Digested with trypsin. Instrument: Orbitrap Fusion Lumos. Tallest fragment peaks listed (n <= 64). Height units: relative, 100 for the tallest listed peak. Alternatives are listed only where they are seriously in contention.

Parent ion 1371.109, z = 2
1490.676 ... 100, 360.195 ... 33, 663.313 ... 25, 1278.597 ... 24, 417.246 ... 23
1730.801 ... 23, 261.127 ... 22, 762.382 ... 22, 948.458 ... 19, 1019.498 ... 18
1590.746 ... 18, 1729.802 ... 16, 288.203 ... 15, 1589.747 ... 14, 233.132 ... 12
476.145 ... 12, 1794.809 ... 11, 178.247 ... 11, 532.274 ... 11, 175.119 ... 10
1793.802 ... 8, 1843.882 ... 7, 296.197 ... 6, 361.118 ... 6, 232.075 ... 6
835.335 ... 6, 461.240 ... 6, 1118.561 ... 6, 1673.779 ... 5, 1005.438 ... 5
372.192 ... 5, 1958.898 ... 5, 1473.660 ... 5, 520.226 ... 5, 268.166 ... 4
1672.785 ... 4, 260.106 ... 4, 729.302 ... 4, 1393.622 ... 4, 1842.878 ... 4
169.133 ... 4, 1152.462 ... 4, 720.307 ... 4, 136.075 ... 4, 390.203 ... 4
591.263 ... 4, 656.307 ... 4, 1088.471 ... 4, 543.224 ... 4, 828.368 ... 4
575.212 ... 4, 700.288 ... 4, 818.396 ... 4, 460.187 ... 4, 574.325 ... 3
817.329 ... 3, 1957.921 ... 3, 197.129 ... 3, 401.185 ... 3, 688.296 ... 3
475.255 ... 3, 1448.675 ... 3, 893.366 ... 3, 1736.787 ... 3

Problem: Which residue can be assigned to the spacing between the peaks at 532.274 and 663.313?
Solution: The distance between the peaks is 131.039, which fits the residue mass of methionine (M), 131.040.

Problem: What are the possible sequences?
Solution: M[Oxidation]LVC[Carbamidomethyl]AEDLGM[Oxidation]VPDC[Carbamidomethyl]VAWVMDELR
How sure: high

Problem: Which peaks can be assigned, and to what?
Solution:
175.119 y1
197.129 b2-CH4SO
232.075 internal C[Carbamidomethyl]A
233.132 a2
260.106 internal VC[Carbamidomethyl]
261.127 b2
288.203 y2
296.197 b3-CH4SO
360.195 b3
361.118 internal C[Carbamidomethyl]AE
401.185 internal GM[Oxidation]VP
417.246 y3
460.187 internal VC[Carbamidomethyl]AE
476.145 internal C[Carbamidomethyl]AED
520.226 b4
532.274 y4
543.224 internal PDC[Carbamidomethyl]VA
591.263 b5
656.307 b6-CH4SO
663.313 y5
720.307 b6
729.302 internal PDC[Carbamidomethyl]VAW
762.382 y6
817.329 b7-H2O
835.335 b7
948.458 y7
1005.438 b9
1019.498 y8
1088.471 b10-CH4SO
1118.561 y9
1278.597 y10
1393.622 y11
1473.660 y12-NH3
1490.676 y12
1589.747 y13
1590.746 y13 iso1
1672.785 y14-CH4SO
1673.779 y14-CH4SO iso1
1729.802 y15-CH4SO
1730.801 y15-CH4SO iso1
1736.787 y14
1793.802 y15
1794.809 y15 iso1
1842.878 y16-CH4SO
1843.882 y16-CH4SO iso1
1957.921 y17-CH4SO

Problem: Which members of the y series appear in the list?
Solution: y1, y2, y3, y4, y5, y6, y7, y8, y9, y10, y11, y12, y13, y14 and y15.

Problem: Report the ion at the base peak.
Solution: The ion observed at m/z 1490.676 is y12. It represents the last 12 residues (PDCVAWVMDELR), charge 1+.

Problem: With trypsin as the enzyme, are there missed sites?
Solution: Zero missed sites.

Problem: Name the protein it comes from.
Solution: 4-alpha-glucanotransferase (CTM58_09695, A0A2M8TWR0), residues 723 to 745; the same sequence is also encoded elsewhere (other genes: 13).